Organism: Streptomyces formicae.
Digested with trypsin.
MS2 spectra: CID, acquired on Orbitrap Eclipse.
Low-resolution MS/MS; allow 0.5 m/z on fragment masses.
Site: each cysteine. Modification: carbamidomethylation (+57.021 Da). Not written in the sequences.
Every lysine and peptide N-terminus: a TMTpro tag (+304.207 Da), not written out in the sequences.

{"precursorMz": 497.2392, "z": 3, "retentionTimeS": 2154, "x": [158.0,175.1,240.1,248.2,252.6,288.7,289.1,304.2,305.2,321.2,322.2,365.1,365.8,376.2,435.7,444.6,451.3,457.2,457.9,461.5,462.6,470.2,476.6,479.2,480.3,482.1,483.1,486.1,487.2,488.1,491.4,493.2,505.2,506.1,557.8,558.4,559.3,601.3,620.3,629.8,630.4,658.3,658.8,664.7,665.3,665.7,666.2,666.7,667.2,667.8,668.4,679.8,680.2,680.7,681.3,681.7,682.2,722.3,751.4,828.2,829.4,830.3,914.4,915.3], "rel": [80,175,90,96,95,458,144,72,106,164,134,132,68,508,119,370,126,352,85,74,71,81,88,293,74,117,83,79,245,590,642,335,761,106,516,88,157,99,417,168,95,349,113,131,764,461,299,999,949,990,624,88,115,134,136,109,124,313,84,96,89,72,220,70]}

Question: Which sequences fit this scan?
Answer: RDYMDESGGR
Conf.: firm

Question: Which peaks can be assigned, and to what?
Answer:
y1: 175.1
b2++: 288.7
y3: 289.1
y4: 376.2
b4++: 435.7
y8++: 457.9
b1: 461.5
y5-H2O: 487.2
precursor-H2O+++: 491.4
b5++: 493.2
y5: 505.2
y5 M+1: 506.1
b6++: 557.8
b2-H2O: 558.4
b2-NH3: 559.3
b7++: 601.3
y6: 620.3
b8++: 629.8
b9++: 658.3
b3-NH3: 722.3
y7: 751.4
y8: 914.4
y8 M+1: 915.3